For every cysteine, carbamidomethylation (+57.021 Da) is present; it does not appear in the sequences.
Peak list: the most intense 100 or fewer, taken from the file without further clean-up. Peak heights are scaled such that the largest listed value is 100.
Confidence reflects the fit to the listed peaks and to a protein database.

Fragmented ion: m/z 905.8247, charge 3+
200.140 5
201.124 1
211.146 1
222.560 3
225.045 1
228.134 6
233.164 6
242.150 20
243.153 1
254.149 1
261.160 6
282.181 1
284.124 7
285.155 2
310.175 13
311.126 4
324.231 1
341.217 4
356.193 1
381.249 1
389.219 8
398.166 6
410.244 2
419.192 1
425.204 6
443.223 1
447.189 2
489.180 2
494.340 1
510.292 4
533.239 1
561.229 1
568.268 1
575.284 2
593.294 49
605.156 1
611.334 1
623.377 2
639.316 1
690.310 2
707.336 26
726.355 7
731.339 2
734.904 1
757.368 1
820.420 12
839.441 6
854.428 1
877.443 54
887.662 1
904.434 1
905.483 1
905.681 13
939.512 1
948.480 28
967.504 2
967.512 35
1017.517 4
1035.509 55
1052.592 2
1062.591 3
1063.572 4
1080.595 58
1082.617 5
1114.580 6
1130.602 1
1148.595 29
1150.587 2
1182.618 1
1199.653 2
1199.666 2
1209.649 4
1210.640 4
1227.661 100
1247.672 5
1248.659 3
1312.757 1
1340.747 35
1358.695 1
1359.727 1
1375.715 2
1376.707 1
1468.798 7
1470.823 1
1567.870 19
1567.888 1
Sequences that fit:
1) LPIGLETDQLFIQVLSAGINPADYK 0.99
Elemental formula: C125H199N29O38
Monoisotopic mass: 2714.4531 Da
Matched intensity: 87%
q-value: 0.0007
Protein: Enoyl reductase (ER) domain-containing protein (BJF96_g7692, A0A2J8BW76)
Protein's organism: Verticillium dahliae
Neutral mass: 2714.452 Da
Labelled peaks: internal QV-CO 200.140, internal LS 201.124, b2 211.146, internal QV 228.134, internal LF-CO 233.164, internal QL 242.150, internal QL 13C 243.153, internal LF 261.160, internal PAD 284.124, internal GIN 285.155, y2 310.175, b3 324.231, internal IQV 341.217, internal AGIN 356.193, b4 381.249, internal QLF 389.219, internal NPAD 398.166, y3 425.204, internal PADY 447.189, internal PIGLE 510.292, y5-H2O 575.284, y5 593.294, b6 623.377, y6-NH3 690.310, y6 707.336, y7 820.420, y8 877.443, a9 939.512, y9 948.480, b9 967.512, y10 1035.509, b10-H2O 1062.591, b10-NH3 1063.572, b10 1080.595, y11 1148.595, a11 1199.666, b11-H2O 1209.649, b11-NH3 1210.640, b11 1227.661, y12 1247.672, a12 1312.757, b12 1340.747, y13-NH3 1358.695, y13 1375.715, b13 1468.798, b14 1567.870

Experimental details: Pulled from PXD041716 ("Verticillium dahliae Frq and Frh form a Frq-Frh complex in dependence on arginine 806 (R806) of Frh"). Material from Verticillium dahliae JR2 was analysed. Peptides were produced with trypsin as the protease. Mass spectrometer used: Q Exactive HF. Fragment m/z values are singly charged equivalents where a charge could be assigned, and as recorded otherwise.